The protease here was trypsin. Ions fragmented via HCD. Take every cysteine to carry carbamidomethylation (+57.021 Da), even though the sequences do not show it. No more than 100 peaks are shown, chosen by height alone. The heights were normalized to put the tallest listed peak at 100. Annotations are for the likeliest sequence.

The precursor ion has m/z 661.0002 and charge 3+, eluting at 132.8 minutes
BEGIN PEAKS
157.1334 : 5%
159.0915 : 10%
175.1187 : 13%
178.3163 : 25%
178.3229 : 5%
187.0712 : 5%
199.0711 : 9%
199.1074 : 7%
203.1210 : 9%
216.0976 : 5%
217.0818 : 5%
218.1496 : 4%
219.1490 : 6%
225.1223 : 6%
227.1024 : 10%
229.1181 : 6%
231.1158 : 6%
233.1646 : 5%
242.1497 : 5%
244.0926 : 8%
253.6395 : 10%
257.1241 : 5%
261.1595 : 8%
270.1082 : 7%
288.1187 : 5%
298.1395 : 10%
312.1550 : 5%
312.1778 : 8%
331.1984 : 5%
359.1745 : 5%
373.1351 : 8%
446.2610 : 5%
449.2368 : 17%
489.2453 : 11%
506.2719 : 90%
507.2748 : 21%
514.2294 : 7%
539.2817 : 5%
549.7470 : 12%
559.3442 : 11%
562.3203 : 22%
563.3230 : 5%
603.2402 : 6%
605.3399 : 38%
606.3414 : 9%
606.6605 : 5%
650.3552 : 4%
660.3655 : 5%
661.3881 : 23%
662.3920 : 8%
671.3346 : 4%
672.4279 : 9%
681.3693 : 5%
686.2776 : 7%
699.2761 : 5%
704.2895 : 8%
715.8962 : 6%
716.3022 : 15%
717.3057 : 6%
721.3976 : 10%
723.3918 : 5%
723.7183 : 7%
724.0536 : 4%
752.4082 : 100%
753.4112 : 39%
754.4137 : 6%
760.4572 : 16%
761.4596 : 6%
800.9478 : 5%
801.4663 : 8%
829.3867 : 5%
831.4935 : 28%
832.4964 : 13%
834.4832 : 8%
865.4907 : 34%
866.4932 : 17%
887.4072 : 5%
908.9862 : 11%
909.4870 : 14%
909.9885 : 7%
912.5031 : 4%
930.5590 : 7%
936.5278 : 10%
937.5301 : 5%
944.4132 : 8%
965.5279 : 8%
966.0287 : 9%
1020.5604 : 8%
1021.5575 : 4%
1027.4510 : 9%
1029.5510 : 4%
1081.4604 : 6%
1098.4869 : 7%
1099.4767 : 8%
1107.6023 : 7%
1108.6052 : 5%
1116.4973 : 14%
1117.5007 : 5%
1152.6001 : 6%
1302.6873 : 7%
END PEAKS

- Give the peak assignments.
  175.1187 y1, 506.2719 y4, 253.6395 y4++, 605.3399 y5, 752.4082 y6, 865.4907 y7, 936.5278 y8, 1152.6001 y10, 231.1158 b2, 359.1745 b3, 716.3022 b6, 829.3867 b7, 944.4132 b8, 1116.4973 b10, 489.2453 y4-NH3, 699.2761 b6-NH3, 1027.4510 b9-H2O, 1098.4869 b10-H2O, 1099.4767 b10-NH3, 203.1210 a2, 199.0711 int DT-H2O, 216.0976 int NE-CO, 217.0818 int DT, 229.1181 int LD, 233.1646 int IF-CO, 244.0926 int NE, 261.1595 int IF, 270.1082 int DTA-H2O, 288.1187 int DTA, 507.2748 y4 isotope, 606.3414 y5 isotope, 717.3057 b6 isotope, 753.4112 y6 isotope, 754.4137 y6 2nd isotope, 866.4932 y7 isotope, 937.5301 y8 isotope, 1117.5007 b10 isotope

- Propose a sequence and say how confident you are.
  MVQNNELDTAIFVPFSR
Reliability: confident, 99%